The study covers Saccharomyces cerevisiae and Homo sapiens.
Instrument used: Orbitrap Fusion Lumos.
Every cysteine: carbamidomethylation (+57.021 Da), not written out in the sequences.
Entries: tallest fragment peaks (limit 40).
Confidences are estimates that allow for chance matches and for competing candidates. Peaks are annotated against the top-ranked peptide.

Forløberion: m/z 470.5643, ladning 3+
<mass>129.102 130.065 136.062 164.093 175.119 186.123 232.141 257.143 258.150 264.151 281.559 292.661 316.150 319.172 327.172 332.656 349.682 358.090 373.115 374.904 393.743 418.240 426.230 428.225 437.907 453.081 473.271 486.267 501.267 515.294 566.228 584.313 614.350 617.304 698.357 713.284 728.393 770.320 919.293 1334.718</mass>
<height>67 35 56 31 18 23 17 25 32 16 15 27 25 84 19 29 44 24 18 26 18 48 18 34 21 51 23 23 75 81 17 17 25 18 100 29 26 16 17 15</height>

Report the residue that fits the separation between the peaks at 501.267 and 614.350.
The residue mass of leucine or isoleucine (L/I) is 113.084, which matches the gap of 113.083.

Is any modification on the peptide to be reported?
Yes, the peptide carries phosphorylation on S8.

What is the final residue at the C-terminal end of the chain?
Arginine, i.e. R.

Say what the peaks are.
175.119: y1, 232.141: y2, 319.172: y3, 418.240: y4, 515.294: y5, 258.150: y5++, 186.123: b2, 501.267: b5, 614.350: b6, 728.393: b7, 584.313: y6-H3PO4, 292.661: y6-H3PO4++, 698.357: y7-H3PO4, 349.682: y7-H3PO4++, 473.271: a5, 437.907: p-H3PO4+++, 316.150: int. DSI

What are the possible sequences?
GKDSIINS(+79.97)PVSGR (0.99)

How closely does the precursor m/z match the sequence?
Theory gives m/z 470.5643; the error is then -0.1 ppm.

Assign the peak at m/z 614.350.
The m/z 614.350 peak is b6, meaning the first 6 residues (GKDSII), charge 1+.

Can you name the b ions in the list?
b2, b5, b6 and b7.

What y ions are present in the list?
y1, y2, y3, y4 and y5.